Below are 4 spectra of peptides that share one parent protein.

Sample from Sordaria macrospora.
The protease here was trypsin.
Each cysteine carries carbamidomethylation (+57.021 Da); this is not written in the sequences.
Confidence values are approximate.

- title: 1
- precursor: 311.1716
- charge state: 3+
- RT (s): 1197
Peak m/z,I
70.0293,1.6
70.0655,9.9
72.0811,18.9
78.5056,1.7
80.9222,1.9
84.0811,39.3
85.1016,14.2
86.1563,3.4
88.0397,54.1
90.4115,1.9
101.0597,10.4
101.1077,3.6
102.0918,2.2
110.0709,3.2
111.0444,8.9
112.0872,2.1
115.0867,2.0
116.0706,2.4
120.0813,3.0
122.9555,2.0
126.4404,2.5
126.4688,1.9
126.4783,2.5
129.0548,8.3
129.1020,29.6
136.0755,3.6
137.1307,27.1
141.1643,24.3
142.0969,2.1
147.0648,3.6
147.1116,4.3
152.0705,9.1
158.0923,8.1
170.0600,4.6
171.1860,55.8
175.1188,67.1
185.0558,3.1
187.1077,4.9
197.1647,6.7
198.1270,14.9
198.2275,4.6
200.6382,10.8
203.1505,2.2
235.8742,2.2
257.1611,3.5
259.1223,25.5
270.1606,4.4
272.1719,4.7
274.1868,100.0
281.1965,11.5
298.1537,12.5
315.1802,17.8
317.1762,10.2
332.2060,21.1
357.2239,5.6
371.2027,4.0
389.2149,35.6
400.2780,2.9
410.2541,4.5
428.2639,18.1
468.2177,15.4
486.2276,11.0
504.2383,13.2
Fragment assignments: y1 175.1188 | y2 274.1868 | y3 389.2149 | y4 504.2383 | b2 315.1802 | b2²⁺ 158.0923 | b3 428.2639 | y2-NH3 257.1611 | y3-H2O 371.2027 | y4-H2O 486.2276 | b2-NH3 298.1537 | b3-H2O 410.2541 | a1 101.1077 | immonium V 72.0811 | immonium K-NH3 84.0811 | immonium D 88.0397 | immonium R-NH3 112.0872
ID: KWIDDVR
Estimated confidence: 99%
Close rivals: -

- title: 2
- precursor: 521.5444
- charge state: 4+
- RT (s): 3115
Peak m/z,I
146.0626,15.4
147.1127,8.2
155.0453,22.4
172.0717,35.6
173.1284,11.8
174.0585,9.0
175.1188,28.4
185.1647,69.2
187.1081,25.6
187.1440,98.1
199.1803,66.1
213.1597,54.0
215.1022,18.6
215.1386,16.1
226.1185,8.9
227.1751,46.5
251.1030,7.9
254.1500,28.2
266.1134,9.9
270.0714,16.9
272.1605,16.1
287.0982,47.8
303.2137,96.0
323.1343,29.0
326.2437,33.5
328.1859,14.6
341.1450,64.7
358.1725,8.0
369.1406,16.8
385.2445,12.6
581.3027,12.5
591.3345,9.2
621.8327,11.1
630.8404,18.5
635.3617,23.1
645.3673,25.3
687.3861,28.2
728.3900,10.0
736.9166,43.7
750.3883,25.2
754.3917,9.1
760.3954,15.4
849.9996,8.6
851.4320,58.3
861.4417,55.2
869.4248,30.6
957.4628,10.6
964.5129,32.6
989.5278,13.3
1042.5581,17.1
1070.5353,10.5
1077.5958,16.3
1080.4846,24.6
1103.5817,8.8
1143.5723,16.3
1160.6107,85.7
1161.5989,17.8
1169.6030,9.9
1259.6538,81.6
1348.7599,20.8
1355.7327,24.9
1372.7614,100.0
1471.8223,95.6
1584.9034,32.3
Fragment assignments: y1 175.1188 | y2 303.2137 | y5 645.3673 | y6 760.3954 | y7 861.4417 | y8 989.5278 | y9 1103.5817 | y10 1160.6107 | y12 1372.7614 | y13 1471.8223 | y14 1584.9034 | b2 172.0717 | b3 287.0982 | y10-NH3 1143.5723 | y12-NH3 1355.7327 | b2-NH3 155.0453 | b3-NH3 270.0714 | b4-NH3 369.1406 | b11-NH3 1077.5958 | internal VI-CO 185.1647 | internal DV-CO 187.1081 | internal II-CO 199.1803 | internal VI 213.1597 | internal DV 215.1022 | internal II 227.1751 | internal VII 326.2437 | internal DVI 328.1859 | internal NDK 358.1725
ID: GNDVIIVLVGNKTDLNDKR
Estimated confidence: 99%
Close rivals: -

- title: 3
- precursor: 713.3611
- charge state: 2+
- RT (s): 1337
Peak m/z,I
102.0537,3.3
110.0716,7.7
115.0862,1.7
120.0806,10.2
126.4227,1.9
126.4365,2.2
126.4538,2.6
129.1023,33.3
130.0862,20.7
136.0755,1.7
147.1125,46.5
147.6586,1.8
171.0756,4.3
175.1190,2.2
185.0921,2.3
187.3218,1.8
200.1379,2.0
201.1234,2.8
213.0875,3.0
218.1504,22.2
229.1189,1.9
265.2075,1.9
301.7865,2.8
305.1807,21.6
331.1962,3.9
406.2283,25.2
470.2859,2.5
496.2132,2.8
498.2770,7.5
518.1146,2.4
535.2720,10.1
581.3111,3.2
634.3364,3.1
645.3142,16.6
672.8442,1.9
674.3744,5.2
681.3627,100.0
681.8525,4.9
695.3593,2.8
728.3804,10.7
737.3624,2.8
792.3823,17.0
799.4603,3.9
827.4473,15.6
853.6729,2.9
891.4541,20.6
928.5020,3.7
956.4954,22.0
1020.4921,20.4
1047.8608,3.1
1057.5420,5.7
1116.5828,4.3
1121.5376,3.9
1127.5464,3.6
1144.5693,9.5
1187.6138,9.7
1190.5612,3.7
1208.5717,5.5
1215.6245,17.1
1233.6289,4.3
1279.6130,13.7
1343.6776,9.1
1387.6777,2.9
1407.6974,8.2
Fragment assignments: y1 147.1125 | y2 218.1504 | y3 305.1807 | y4 406.2283 | y5 535.2720 | y6 634.3364 | b4 498.2770 | b5 645.3142 | b6 792.3823 | b7 891.4541 | b8 1020.4921 | b9 1121.5376 | b10 1208.5717 | b11 1279.6130 | y1-H2O 129.1023 | y1-NH3 130.0862 | y2-H2O 200.1379 | y2-NH3 201.1234 | b5-CH4SO 581.3111 | b6-CH4SO 728.3804 | b7-CH4SO 827.4473 | b8-CH4SO 956.4954 | b9-CH4SO 1057.5420 | b10-CH4SO 1144.5693 | b10-H2O 1190.5612 | a4 470.2859 | p-CH4SO²⁺ 681.3627 | internal VE 229.1189 | immonium E 102.0537 | immonium F 120.0806
ID: RNNLM(+15.99)FVETSAK
Estimated confidence: 99%
Close rivals: -

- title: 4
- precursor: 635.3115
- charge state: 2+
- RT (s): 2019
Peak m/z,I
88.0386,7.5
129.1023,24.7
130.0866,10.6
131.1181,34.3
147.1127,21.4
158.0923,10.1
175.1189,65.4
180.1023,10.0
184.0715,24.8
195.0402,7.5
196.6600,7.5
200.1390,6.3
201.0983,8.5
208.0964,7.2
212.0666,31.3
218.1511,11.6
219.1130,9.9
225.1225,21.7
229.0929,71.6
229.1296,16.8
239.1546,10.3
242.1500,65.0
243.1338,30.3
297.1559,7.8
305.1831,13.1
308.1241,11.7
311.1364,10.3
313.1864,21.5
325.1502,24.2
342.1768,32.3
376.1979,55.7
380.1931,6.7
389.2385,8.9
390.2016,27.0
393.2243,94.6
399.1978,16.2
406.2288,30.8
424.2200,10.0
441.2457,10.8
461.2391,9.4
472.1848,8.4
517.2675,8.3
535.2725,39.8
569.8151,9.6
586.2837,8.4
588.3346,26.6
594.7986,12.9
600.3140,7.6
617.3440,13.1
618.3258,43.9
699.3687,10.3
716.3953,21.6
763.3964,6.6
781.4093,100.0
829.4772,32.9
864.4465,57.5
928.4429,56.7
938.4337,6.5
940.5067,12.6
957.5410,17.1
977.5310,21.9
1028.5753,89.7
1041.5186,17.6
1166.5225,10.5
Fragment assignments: y1 147.1127 | y2 218.1511 | y3 305.1831 | y4 406.2288 | y5 535.2725 | y7 781.4093 | y8 928.4429 | y9 1041.5186 | b2 229.0929 | b3 342.1768 | y1-H2O 129.1023 | y1-NH3 130.0866 | y2-H2O 200.1390 | y7-H2O 763.3964 | y8-CH4SO 864.4465 | y9-CH4SO 977.5310 | b2-NH3 212.0666 | b3-NH3 325.1502 | b4-NH3 472.1848 | a2 201.0983
ID: NNLM(+15.99)FVETSAK
Estimated confidence: 99%
Close rivals: -
Probably co-isolated: LQAQLQAQLEK/2 at m/z 635.36, with b2 242.1500 | b3 313.1864 | y3 389.2385 | b4 441.2457 | y5 588.3346 | y6 716.3953 | y7 829.4772 | y8 957.5410 | y9 1028.5753

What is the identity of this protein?
Uncharacterized protein (SMACR_07167, A0A8S8ZQL1).

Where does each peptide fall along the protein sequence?
KWIDDVR (107-113), GNDVIIVLVGNKTDLNDKR (117-135), RNNLMFVETSAK (148-159), NNLMFVETSAK (149-159).

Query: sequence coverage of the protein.
A total of 38 of 214 residues (18%).